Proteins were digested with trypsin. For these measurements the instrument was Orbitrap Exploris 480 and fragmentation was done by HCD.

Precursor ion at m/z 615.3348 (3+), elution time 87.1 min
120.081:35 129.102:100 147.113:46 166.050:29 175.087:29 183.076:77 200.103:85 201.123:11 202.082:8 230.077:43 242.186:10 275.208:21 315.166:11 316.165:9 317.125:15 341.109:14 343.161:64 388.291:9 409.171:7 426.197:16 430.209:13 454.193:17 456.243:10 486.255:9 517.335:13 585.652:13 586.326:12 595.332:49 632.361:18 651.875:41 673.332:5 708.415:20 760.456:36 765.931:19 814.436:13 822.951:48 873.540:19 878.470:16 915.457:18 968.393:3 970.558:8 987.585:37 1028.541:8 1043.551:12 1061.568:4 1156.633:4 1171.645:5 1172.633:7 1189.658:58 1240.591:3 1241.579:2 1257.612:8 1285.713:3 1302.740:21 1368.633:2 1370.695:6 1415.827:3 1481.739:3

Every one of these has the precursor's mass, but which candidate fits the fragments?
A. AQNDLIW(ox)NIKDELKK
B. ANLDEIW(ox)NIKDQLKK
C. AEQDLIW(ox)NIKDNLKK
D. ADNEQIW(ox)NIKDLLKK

A

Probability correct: 90%
Fragment matches: 129.102 [y1-H2O]; 147.113 [y1]; 183.076 [b2-NH3]; 200.103 [b2]; 202.082 [int ND-CO]; 230.077 [int ND]; 242.186 [int IK]; 275.208 [y2]; 316.165 [int IW(ox)]; 317.125 [int W(ox)N]; 343.161 [int NDL]; 388.291 [y3]; 430.209 [int IW(ox)N]; 456.243 [int NDLI]; 486.255 [int IKDE]; 517.335 [y4]; 586.326 [y9-H2O^2]; 595.332 [y9^2]; 632.361 [y5]; 651.875 [y10^2]; 708.415 [y11^2]; 760.456 [y6]; 765.931 [y12^2]; 814.436 [y13-NH3^2]; 822.951 [y13^2]; 873.540 [y7]; 878.470 [y14-NH3^2]; 970.558 [y8-NH3]; 987.585 [y8]; 1171.645 [y9-H2O]; 1172.633 [y9-NH3]; 1189.658 [y9]; 1285.713 [y10-NH3]; 1302.740 [y10]; 1415.827 [y11]